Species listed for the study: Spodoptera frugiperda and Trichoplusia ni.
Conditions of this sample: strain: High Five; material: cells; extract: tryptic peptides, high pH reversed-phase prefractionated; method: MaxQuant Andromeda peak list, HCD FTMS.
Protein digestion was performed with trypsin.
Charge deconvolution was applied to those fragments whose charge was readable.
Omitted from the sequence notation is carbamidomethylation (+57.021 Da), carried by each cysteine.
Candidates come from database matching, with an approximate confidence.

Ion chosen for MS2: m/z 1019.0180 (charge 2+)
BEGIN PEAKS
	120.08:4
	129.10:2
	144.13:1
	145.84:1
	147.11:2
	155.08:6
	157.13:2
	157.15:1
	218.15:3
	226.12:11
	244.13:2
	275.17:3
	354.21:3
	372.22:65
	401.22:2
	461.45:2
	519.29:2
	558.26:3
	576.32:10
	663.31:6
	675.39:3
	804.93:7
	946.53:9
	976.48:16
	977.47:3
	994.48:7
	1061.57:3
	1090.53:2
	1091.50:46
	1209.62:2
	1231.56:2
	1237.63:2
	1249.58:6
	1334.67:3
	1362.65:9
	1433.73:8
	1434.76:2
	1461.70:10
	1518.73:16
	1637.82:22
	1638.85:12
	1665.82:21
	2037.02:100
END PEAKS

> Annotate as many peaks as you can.
2037.02: prec
372.22: y4
1091.50: b9
1637.82: a15
1665.82: b15
1518.73: b14
976.48: b8
226.12: PGA internal
576.32: y6
1461.70: b13
1362.65: b12
946.53: y10
1433.73: a13
804.93: y15++
1249.58: b11
155.08: PG internal
120.08: imm(F)
1061.57: y11
275.17: y3
675.39: y7
1334.67: a12
218.15: y2
354.21: y4-H2O
519.29: y5
401.22: VGFP internal
1231.56: b11-H2O
129.10: y1-H2O
147.11: y1
157.13: a2

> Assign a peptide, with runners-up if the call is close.
ALEDYRIDN[Deamidated]GTIVGFPGAK
P(correct): 0.99

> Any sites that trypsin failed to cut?
Total missed: 1 (after R6).

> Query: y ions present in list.
y1, y2, y3, y4, y5, y6, y7, y10, y11 and y15.

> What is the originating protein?
glutamate dehydrogenase [NAD(P)(+)] (LOC113496832, A0A7E5VUR1, Trichoplusia ni), residues 343 to 361.

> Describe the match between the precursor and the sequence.
0.0 ppm, based on a calculated m/z of 1019.0180.